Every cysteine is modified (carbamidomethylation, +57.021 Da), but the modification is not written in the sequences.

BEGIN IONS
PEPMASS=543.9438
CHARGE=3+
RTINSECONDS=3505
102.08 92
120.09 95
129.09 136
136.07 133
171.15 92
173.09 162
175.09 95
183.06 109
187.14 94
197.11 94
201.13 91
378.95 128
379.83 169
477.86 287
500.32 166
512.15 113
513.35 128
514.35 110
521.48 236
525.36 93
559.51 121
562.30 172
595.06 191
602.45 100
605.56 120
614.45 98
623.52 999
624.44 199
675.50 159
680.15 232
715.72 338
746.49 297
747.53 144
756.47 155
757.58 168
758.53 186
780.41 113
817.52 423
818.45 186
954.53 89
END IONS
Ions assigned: y_1 +R at 175.09 | y_4 +NCL at 562.30 | y_5 +L at 675.50 | y_6 +A at 746.49 | y_7 +A at 817.52 | y_8 +H at 954.53 | y_8++ at 477.86 | y_9++ +S at 521.48 | y_10++ +F at 595.06 | y_11++ +G at 623.52 | y_12++ +L at 680.15 | y_13++ +A at 715.72 | b_2 +EA at 201.13 | b_2-H2O at 183.06 | a_1 at 102.08 | a_2 at 173.09 | immonium F at 120.09 | y_6 M+1 at 747.53 | y_7 M+1 at 818.45
Candidates:
* EAALGFSHAALNCLR | 0.99
Modifications: only the fixed ones
Formula: C70H112N22O21S
Intensity explained: 62%
Backbone bonds with an ion: 11 of 14
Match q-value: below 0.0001
From protein: Cyclic nucleotide-binding domain-containing protein (TGME49_219070, S8EN17)
Residues: 490-504
Organism: Toxoplasma gondii

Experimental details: Sample origin: Toxoplasma gondii. Proteins were proteolysed with trypsin. The instrument used was Orbitrap Eclipse. Low-resolution MS/MS; allow 0.5 m/z on fragment masses.